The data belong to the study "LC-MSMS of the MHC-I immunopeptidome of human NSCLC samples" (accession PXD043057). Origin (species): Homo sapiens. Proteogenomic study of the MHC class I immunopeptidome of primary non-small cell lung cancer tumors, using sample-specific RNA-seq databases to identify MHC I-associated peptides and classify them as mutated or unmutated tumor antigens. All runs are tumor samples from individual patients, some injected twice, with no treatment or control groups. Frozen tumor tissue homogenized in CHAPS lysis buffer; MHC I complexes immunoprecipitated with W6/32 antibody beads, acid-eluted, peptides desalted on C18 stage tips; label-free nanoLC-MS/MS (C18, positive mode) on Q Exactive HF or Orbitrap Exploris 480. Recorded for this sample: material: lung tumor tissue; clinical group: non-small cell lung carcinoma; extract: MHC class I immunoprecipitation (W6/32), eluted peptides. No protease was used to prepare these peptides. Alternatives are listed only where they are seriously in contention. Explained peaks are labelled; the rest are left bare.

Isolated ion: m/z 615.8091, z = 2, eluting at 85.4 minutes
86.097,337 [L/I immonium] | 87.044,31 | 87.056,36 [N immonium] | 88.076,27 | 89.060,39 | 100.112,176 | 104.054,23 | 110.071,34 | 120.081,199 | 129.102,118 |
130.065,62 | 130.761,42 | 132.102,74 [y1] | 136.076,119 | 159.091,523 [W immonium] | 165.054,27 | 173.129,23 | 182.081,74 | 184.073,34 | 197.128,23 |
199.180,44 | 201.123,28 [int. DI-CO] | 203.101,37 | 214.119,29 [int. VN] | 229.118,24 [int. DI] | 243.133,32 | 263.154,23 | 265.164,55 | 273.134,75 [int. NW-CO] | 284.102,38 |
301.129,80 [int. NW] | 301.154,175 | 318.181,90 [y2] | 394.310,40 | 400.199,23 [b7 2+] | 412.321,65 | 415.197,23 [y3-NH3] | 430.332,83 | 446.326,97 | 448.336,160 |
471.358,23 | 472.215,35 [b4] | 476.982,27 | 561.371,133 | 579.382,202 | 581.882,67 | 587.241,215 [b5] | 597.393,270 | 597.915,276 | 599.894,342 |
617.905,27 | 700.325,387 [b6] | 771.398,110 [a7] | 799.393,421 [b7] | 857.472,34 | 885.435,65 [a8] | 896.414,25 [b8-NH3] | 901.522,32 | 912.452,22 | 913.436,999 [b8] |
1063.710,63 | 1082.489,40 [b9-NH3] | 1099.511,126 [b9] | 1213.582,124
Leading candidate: READDIVNWL (0.99)
Matched intensity: 52%
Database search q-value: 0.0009
Stretches of unproven order: R1-D4